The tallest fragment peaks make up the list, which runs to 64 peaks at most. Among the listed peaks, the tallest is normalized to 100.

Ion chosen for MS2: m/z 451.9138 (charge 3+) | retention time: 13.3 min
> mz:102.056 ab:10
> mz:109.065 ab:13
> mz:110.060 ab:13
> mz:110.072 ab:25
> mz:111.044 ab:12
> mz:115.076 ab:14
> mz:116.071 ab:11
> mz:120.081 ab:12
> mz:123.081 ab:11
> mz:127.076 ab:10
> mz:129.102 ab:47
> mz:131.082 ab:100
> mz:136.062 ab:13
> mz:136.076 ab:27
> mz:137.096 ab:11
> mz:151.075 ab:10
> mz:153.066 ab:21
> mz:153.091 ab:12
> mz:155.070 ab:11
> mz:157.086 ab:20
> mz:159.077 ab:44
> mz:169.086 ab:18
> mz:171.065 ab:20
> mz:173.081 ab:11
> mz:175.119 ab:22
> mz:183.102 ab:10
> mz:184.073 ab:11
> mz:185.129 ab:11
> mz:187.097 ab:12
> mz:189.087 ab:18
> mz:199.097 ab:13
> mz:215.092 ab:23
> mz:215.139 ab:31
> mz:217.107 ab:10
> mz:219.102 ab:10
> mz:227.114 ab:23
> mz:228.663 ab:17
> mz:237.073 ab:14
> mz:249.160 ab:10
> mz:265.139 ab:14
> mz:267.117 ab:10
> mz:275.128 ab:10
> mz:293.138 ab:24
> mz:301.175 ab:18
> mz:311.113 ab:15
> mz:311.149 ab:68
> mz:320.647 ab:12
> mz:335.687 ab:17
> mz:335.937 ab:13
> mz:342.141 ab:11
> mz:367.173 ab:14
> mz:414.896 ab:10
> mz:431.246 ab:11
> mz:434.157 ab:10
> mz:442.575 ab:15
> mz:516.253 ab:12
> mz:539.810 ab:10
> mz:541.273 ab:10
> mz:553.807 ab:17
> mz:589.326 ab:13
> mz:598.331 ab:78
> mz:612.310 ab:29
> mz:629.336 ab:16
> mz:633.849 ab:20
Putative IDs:
1. SASNRIIAAKDHA (99%)
Modified residues: none; Chemical formula: C56H96N20O19; Precursor error: +2.6 ppm; Explained intensity: 32%; Backbone bonds with an ion: 8 of 12; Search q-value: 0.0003; Precursor neutral mass: 1352.720 Da; Order not shown by the fragments: S3-R5, A9-K10, H12-A13
Marked peaks: a2 (131.082); y11²⁺ (598.331); b2 (159.077); y6 (612.310); immonium H (110.072); y2 (227.114); y12²⁺ (633.849); b6 (629.336); y11-H2O²⁺ (589.326); b5 (516.253); y3 (342.141); y5 (541.273)

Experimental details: organism=Mus musculus. Experimental condition: material: brain; strain: C57BL/KS; genotype: Lepr db/+; health: lean control; time: age 15 weeks. Was there a digestion step? No, the peptides were measured without protease treatment. Fragmentation mode: HCD.